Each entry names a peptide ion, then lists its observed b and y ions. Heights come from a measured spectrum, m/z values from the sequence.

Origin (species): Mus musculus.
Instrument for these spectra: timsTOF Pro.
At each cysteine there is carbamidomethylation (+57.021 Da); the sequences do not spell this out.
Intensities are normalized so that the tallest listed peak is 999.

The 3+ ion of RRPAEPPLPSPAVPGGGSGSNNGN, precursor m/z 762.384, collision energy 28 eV
304.125=120 (y3)
305.675=154 (b5^2)
459.269=355 (b8^2)
505.200=201 (y5)
507.796=210 (b9^2)
551.312=230 (b10^2)
562.222=87 (y6)
610.342=190 (b5)
635.357=210 (b12^2)
649.254=126 (y7)
684.891=999 (b13^2)
706.275=157 (y8)
733.417=224 (b14^2)
763.297=350 (y9)
820.318=78 (y10)
862.466=134 (b18^2)
890.976=196 (b19^2)
917.371=280 (y11)
917.532=157 (b8)
934.492=213 (b20^2)
991.514=232 (b21^2)
1016.439=137 (y12)
1048.535=143 (b22^2)
1077.046=196 (b23^2)

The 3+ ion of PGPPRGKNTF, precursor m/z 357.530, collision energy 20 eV
345.706=447 (b7^2)
402.727=902 (b8^2)
410.227=354 (y7^2)
453.251=304 (b9^2)
458.754=497 (y8^2)
487.264=999 (y9^2)
509.272=212 (y4)
566.293=157 (y5)
690.405=41 (b7)
804.448=161 (b8)
819.447=354 (y7)

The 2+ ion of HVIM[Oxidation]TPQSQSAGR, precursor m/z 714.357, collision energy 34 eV
350.219=999 (b3)
390.210=245 (y4)
497.254=381 (b4)
518.268=508 (y5)
598.302=584 (b5)
605.300=76 (y6)
823.413=483 (b7)
830.411=517 (y8)
931.459=406 (y9)
1038.504=296 (b9)
1078.495=567 (y10)

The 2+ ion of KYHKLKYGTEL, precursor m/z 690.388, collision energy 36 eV
419.214=653 (y4)
429.224=807 (b3)
557.319=730 (b4)
582.277=653 (y5)
670.404=589 (b5)
710.372=999 (y6)
798.498=243 (b6)
823.456=973 (y7)
951.551=615 (y8)
961.562=602 (b7)
1018.583=384 (b8)
1088.610=500 (y9)

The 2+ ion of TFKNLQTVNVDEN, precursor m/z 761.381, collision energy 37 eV
377.130=537 (y3)
377.218=774 (b3)
476.199=500 (y4)
491.261=662 (b4)
590.242=662 (y5)
604.345=887 (b5)
689.310=674 (y6)
732.404=599 (b6)
790.358=612 (y7)
833.452=837 (b7)
918.416=749 (y8)
932.520=999 (b8)
1046.563=637 (b9)

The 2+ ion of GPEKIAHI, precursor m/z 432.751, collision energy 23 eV
340.198=839 (y3)
412.219=468 (b4)
453.282=521 (y4)
525.303=489 (b5)
581.377=999 (y5)
596.340=648 (b6)
710.420=882 (y6)
733.399=531 (b7)

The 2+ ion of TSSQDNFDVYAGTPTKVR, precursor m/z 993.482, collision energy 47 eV
519.205=257 (b5)
600.383=823 (y5)
758.452=932 (y7)
780.316=594 (b7)
829.489=688 (y8)
895.343=270 (b8)
992.552=999 (y9)
1091.621=122 (y10)

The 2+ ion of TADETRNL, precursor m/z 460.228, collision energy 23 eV
402.246=144 (y3)
417.162=93 (b4)
503.294=300 (y4)
518.209=47 (b5)
632.336=211 (y5)
674.310=97 (b6)
747.363=999 (y6)
788.353=112 (b7)
818.400=342 (y7)

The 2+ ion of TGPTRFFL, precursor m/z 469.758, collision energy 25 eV
426.239=908 (y3)
513.278=493 (b5)
582.340=130 (y4)
660.346=675 (b6)
683.388=675 (y5)
780.440=441 (y6)
807.415=843 (b7)
837.462=999 (y7)

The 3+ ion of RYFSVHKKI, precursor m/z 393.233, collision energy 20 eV
388.292=757 (y3)
459.751=669 (b7^2)
467.240=999 (b3)
525.351=708 (y4)
554.272=437 (b4)
624.419=534 (y5)
653.341=873 (b5)
790.399=233 (b6)

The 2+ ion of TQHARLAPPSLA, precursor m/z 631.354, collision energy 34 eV
367.172=489 (b3)
387.224=305 (y4)
438.210=213 (b4)
484.277=914 (y5)
594.311=539 (b5)
707.395=418 (b6)
778.432=999 (b7)
824.499=602 (y8)
875.485=298 (b8)
895.536=439 (y9)
1032.595=397 (y10)
1059.569=213 (b10)

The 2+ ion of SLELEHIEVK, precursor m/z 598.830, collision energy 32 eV
330.166=637 (b3)
375.224=150 (y3)
443.250=543 (b4)
488.308=409 (y4)
625.367=661 (y5)
709.352=433 (b6)
754.409=346 (y6)
822.436=629 (b7)
867.493=999 (y7)
951.478=551 (b8)
996.536=488 (y8)
1050.547=157 (b9)